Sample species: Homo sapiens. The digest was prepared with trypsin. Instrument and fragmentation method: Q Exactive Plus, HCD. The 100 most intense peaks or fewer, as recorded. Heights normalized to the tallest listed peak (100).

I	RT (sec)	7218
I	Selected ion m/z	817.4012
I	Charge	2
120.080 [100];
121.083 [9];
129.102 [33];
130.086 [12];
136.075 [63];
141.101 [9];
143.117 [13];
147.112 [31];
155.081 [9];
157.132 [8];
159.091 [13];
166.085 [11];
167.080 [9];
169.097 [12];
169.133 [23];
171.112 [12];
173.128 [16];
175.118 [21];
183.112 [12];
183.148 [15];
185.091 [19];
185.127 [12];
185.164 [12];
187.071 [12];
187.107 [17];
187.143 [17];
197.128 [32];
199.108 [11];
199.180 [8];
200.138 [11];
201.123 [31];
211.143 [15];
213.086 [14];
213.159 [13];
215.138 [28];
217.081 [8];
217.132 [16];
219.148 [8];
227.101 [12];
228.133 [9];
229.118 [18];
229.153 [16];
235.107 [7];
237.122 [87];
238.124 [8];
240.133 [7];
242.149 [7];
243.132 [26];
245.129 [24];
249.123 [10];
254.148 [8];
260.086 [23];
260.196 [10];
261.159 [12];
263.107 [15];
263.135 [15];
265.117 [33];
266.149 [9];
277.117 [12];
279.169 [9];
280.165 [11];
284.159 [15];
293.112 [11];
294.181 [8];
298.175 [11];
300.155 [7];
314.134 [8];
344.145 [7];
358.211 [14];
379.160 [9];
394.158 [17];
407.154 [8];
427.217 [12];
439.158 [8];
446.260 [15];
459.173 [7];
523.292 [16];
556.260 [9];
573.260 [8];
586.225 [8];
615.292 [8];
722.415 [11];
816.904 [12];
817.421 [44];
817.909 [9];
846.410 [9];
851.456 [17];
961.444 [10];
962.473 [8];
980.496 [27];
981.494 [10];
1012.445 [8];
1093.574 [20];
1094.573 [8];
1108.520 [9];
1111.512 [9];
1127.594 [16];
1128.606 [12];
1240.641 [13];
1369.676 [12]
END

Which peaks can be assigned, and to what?
147.112: y1 +K, 260.196: y2 +I, 446.260: y4 +DA, 722.415: y6 +YL, 851.456: y7 +E, 980.496: y8 +Q[Deamidated], 1093.574: y9 +L, 1240.641: y10 +F, 1369.676: y11 +Q[Deamidated], 265.117: b2 +TY, 394.158: b3 +Q[Deamidated], 129.102: y1-H2O, 130.086: y1-NH3, 962.473: y8-H2O, 237.122: a2, 300.155: LDA internal, 120.080: immonium F, 136.075: immonium Y, 121.083: immonium F iso1, 238.124: a2 iso1, 981.494: y8 iso1, 1094.573: y9 iso1

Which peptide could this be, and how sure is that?
TYQ[Deamidated]FLQ[Deamidated]EYLDAIK 99%